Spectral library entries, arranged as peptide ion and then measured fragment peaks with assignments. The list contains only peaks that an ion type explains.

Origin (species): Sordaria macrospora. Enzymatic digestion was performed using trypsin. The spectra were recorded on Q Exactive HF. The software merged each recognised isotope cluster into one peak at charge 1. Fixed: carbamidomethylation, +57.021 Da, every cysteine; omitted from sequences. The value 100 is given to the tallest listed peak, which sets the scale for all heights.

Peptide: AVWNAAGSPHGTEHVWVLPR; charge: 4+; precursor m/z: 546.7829
158.09	10	y1-NH3
159.09	89	immonium W
171.11	14	b2
175.12	13	y1
186.09	8	internal-NA
235.12	7	internal-PH
255.14	9	y2-NH3
272.17	15	y2
286.15	6	internal-VW
301.13	17	internal-WN
372.17	8	internal-WNA
385.26	18	y3
484.32	41	y4
597.33	9	y10++
670.40	100	y5
757.89	5	y13++
769.48	20	y6
777.40	6	y14-H2O++
998.99	11	y18-NH3++
1136.61	7	y9
1193.64	33	y10
1330.70	43	y11
1409.74	18	y12-H2O
1427.75	84	y12
1554.79	9	y14-NH3
1571.81	55	y14
1642.84	84	y15
1713.88	52	y16
1827.92	16	y17
Posterior probability: 99%

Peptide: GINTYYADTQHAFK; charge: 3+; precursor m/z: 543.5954
120.08	11	immonium F
129.10	16	y1-H2O
130.09	6	y1-NH3
136.08	66	immonium Y
143.12	100	a2
147.11	14	y1
171.11	21	b2
183.11	9	y3++
188.10	13	internal-NT-CO
198.09	6	internal-NT-H2O
207.11	7	internal-YA-CO
209.11	5	internal-HA
216.10	19	internal-NT
228.13	5	internal-IN
235.11	3	internal-YA
237.12	20	internal-TY-CO
265.12	7	internal-TY
285.16	3	b3
294.18	8	y2
299.14	15	internal-YY-CO
327.13	5	internal-YY
361.15	11	internal-NTY-H2O
365.22	7	y3
379.16	5	internal-NTY
502.28	12	y4
622.29	5	y10++
624.27	7	b11-NH3++
630.34	3	y5
731.38	21	y6
846.41	28	y7
917.45	47	y8
1080.51	59	y9
1243.57	13	y10
Posterior probability: 99%

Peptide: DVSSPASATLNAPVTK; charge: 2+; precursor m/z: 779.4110
129.10	5	y1-H2O
130.09	2	y1-NH3
141.10	7	internal-PA-CO
147.11	5	y1
169.10	10	internal-PA
185.09	4	internal-SP
187.11	43	a2
187.14	3	internal-TL-CO
197.13	2	internal-PV
201.12	1	internal-VT
215.10	31	b2
215.14	1	internal-TL
230.15	1	y2-H2O
238.12	3	internal-SPA-H2O
248.16	9	y2
256.13	9	internal-SPA
284.12	22	b3-H2O
298.18	2	internal-PVT
302.13	7	b3
327.17	3	internal-PASA
343.16	4	internal-SSPA
371.16	12	b4-H2O
428.21	1	internal-PASAT
444.28	34	y4
515.32	9	y5
619.84	2	y13-H2O++
628.84	2	y13++
629.36	15	y6
742.45	11	y7
843.49	25	y8
914.53	16	y9
1001.56	31	y10
1072.60	15	y11
1097.51	7	b12-NH3
1114.54	2	b12
1151.64	17	y12-H2O
1152.63	2	y12-NH3
1169.65	100	y12
1256.69	6	y13
1343.71	8	y14
Posterior probability: 99%

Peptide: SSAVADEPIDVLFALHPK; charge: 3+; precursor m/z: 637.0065
143.12	21	internal-AV-CO
147.08	15	a2
147.11	5	y1
157.06	40	b2-H2O
159.08	7	internal-SA
171.11	14	internal-AV
175.07	14	b2
183.15	19	internal-PI-CO
187.07	9	internal-AD
211.14	8	internal-PI
227.10	8	internal-EP
228.10	66	b3-H2O
244.17	38	y2
245.08	10	internal-DE
246.11	31	b3
286.14	9	internal-VAD
316.11	9	internal-ADE
317.18	11	a4
322.19	7	internal-ALH
326.17	50	internal-PID
345.18	6	b4
363.21	6	y3-H2O
381.23	18	y3
416.22	6	b5
425.24	12	internal-PIDV
469.26	11	internal-FALH
494.31	7	y4
565.35	27	y5
712.42	58	y6
825.50	53	y7
924.57	22	y8
1039.59	63	y9
1152.67	19	y10
1249.73	100	y11
1564.83	12	y14
Posterior probability: 99%

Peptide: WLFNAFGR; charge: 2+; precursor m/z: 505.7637
86.10	15	immonium L/I
120.08	13	immonium F
158.09	3	y1-NH3
159.09	41	immonium W
175.12	9	y1
215.11	3	y2-NH3
232.14	6	y2
262.12	4	internal-FN
272.18	62	a2
300.17	14	b2
333.16	7	internal-FNA
362.18	3	y3-NH3
379.21	8	y3
450.25	11	y4
547.26	6	y5-NH3
564.29	27	y5
694.34	6	y6-NH3
711.36	100	y6
824.44	37	y7
Posterior probability: 99%